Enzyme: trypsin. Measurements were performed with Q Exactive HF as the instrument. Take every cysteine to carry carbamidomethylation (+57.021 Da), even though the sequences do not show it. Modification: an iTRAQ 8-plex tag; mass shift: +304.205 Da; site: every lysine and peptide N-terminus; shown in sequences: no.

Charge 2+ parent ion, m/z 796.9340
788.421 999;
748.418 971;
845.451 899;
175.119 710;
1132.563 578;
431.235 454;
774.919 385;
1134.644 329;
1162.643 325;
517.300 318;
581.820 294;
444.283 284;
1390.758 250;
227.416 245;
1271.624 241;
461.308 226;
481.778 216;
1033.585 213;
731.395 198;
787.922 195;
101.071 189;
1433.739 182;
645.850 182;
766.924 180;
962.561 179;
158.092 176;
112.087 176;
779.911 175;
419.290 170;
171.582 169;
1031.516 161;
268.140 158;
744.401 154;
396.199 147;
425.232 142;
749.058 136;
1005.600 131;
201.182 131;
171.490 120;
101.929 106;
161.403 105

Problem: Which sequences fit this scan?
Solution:
- RTADTLAEQQR: confident

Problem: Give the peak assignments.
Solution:
- 175.119: y1
- 431.235: y3
- 744.401: y6
- 845.451: y7
- 1031.516: y9
- 1132.563: y10
- 461.308: b1
- 748.418: b4
- 425.232: b5(2+)
- 962.561: b6
- 481.778: b6(2+)
- 1033.585: b7
- 517.300: b7(2+)
- 1162.643: b8
- 581.820: b8(2+)
- 645.850: b9(2+)
- 158.092: y1-NH3
- 731.395: b4-NH3
- 1005.600: a7
- 1134.644: a8
- 787.922: prec-H2O(2+)
- 788.421: prec-NH3(2+)
- 101.071: immonium Q
- 112.087: immonium R-NH3